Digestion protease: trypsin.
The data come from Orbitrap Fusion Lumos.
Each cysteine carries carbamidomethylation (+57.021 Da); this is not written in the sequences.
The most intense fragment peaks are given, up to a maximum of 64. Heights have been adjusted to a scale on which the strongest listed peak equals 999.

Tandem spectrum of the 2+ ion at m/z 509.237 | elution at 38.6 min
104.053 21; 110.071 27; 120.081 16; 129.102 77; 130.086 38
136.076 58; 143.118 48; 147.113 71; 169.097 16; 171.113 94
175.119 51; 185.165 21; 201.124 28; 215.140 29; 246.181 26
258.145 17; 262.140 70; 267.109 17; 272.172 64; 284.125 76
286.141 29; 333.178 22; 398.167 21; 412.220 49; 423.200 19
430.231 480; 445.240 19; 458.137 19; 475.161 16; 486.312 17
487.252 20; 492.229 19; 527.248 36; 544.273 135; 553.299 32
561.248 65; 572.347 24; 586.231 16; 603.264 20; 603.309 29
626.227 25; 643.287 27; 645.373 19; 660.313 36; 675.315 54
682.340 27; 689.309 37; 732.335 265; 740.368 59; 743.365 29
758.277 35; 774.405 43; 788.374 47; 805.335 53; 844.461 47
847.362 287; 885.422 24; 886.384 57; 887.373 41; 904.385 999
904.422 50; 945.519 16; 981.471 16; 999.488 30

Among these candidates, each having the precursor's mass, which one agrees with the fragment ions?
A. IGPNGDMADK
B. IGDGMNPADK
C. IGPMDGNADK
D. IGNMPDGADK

B, which is IGDGMNPADK. Per candidate, the matched b and y ions number 6 for A, 11 for B, 6 for C and 6 for D.

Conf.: 0.99
Fragment matches: 104.053 immonium M, 129.102 y1-H2O, 130.086 y1-NH3, 143.118 a2, 147.113 y1, 169.097 internal PA, 171.113 b2, 258.145 a3, 262.140 y2, 284.125 internal PAD, 286.141 b3, 333.178 y3, 398.167 internal NPAD, 412.220 y4-H2O, 430.231 y4, 527.248 y5-NH3, 544.273 y5, 675.315 y6, 732.335 y7, 847.362 y8, 904.385 y9